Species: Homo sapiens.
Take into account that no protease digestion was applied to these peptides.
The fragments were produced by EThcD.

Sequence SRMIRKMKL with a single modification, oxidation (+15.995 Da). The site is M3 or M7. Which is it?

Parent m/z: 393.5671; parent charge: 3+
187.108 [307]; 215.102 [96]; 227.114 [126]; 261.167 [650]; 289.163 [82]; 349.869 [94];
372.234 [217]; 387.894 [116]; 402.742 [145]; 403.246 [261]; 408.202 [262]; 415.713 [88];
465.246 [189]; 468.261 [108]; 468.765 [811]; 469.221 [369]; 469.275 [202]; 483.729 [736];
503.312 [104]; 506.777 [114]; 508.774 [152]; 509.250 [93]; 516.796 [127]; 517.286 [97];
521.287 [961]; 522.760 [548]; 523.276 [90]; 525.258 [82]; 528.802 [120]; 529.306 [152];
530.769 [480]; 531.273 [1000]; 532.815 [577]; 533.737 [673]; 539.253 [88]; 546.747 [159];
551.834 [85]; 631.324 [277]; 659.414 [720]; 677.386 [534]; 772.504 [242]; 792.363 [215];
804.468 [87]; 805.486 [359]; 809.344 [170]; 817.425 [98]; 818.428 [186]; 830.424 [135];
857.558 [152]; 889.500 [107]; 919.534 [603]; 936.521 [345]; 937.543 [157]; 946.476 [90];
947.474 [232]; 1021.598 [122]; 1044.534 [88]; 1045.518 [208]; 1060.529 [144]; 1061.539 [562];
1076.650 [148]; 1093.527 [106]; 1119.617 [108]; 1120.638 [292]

M3 accounts for c4 at 521.287, z5 at 659.414 and c5 at 677.386, which M7 cannot do. Site: M3. Peptide: SRM(+15.99)IRKMKL.

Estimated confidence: high
What each peak is: b2-NH3 (227.114) | c2 (261.167) | precursor-CH4SO 3+ (372.234) | precursor-NH3 3+ (387.894) | c6 2+ (403.246) | c3 (408.202) | c7 2+ (468.765) | z4 (503.312) | c4 (521.287) | c8 2+ (532.815) | z5 (659.414) | c5 (677.386) | z6 (772.504) | c6 (805.486) | z7 (919.534) | c7 (936.521) | z8+H (1076.650)